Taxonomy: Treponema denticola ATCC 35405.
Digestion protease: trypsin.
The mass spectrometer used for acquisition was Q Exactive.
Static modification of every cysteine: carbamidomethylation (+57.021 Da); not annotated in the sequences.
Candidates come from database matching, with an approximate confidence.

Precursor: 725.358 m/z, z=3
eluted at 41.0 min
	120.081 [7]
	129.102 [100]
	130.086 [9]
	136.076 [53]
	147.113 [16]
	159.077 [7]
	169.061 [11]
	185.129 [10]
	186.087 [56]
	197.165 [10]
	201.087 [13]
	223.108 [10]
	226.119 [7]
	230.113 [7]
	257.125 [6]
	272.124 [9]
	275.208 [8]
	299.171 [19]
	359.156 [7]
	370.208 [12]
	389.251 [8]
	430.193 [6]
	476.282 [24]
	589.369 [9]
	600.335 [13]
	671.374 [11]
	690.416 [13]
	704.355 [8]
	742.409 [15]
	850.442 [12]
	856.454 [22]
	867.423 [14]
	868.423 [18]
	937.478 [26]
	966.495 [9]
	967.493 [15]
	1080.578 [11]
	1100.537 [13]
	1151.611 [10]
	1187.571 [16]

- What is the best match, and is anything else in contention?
  KISAAEAANMSYSCTISNKK
Confidence: 0.99
Alternative assignments: -

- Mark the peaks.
  129.102 (y1-H2O); 130.086 (y1-NH3); 136.076 (imm(Y)); 147.113 (y1); 159.077 (internal SA); 186.087 (internal AN); 201.087 (internal AE); 230.113 (internal SAA); 257.125 (internal AAN); 272.124 (internal AAE); 275.208 (y2); 359.156 (internal SAAE); 389.251 (y3); 476.282 (y4); 589.369 (y5); 600.335 (b6); 671.374 (b7); 690.416 (y6); 742.409 (b8); 850.442 (y7); 856.454 (b9); 937.478 (y8); 1100.537 (y9); 1187.571 (y10)

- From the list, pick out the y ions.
  y1, y2, y3, y4, y5, y6, y7, y8, y9 and y10.